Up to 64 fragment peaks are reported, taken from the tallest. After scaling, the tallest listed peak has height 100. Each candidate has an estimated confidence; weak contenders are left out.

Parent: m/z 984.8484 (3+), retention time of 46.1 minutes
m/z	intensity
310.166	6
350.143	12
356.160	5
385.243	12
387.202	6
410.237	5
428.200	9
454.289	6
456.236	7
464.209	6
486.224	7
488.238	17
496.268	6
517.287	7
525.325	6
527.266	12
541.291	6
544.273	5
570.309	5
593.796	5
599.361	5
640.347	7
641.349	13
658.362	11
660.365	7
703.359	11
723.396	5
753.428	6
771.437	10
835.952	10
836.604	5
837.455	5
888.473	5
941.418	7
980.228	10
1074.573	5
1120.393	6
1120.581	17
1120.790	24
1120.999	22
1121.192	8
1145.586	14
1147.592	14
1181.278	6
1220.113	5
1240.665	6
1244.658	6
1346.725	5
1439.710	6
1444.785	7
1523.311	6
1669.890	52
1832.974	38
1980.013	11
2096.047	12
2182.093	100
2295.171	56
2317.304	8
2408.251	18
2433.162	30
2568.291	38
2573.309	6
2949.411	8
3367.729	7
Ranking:
1) ATLVC(cam)LISDFYPGAVTVAWK(cam)ADSSPVK (fairly confident, 85%)
Formula: C135H210N32O40S
Monoisotopic mass: 2951.5103 Da
Precursor error: +4.4 ppm
Intensity explained: 54%
Cleavages seen: 13 of 26
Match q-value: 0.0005
Residues the ladder does not order: A1-V4, S8-D9, P12-A14, V15-T16, A21-K27
Matched peaks: y(7) at 703.36 | y(8) at 888.47 | y(9) at 1074.57 | y(10) at 1145.59 | y(11) at 1244.66 | y(13) at 1444.79 | y(16) at 1669.89 | y(17) at 1832.97 | y(18) at 1980.01 | y(20) at 2182.09 | y(21) at 2295.17 | y(22) at 2408.25 | y(23) at 2568.29 | b(4) at 385.24 | b(6) at 658.36 | b(7) at 771.44 | b(10) at 1120.58 | b(5)-H2O at 527.27 | b(6)-H2O at 640.35 | b(7)-H2O at 753.43

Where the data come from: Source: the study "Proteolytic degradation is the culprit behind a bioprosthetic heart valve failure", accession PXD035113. The sample was sourced from Homo sapiens. Proteins were digested with trypsin. The instrument used was maXis.